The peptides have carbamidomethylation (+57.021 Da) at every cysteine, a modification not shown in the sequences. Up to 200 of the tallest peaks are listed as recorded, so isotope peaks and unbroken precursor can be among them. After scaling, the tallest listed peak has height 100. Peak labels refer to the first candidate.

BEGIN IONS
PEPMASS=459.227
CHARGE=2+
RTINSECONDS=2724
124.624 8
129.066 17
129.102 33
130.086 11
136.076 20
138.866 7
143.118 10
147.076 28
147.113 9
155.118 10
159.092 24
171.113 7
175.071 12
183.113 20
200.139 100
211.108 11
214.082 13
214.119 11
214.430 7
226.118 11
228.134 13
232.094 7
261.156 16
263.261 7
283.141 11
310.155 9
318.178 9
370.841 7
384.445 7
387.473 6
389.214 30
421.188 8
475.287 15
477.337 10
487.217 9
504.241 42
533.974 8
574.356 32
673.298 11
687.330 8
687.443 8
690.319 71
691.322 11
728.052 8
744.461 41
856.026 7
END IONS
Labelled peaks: 147.113 is y1 | 261.156 is y2 | 318.178 is y3 | 389.214 is y4 | 504.241 is y5 | 690.319 is y6 | 228.134 is b2 | 129.102 is y1-H2O | 130.086 is y1-NH3 | 487.217 is y5-NH3 | 673.298 is y6-NH3 | 211.108 is b2-NH3 | 200.139 is a2 | 129.066 is int(AG) | 159.092 is Imm-W | 691.322 is y6 M+1
Call: NLWDAGNK, 99%
Molecular formula: C40H60N12O13
Matched intensity: 53%
Backbone bonds with an ion: 6 of 7
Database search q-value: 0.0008
Source protein: Serine/threonine-protein kinase TOR (LOC113507623, A0A7E5WZH8)
Position in protein: 1648-1655
Organism: Trichoplusia ni
Neutral mass: 916.439 Da

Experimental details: The material is from Trichoplusia ni. Experimental condition: strain: High Five cells; material: purified recombinant human UBR4/KCMF1/CALM1 complex with copurified insect proteins; extract: HisTrap affinity and size-exclusion purification. The protein sample was treated with trypsin for digestion. Mass spectrometer Orbitrap Exploris 480, fragmentation HCD.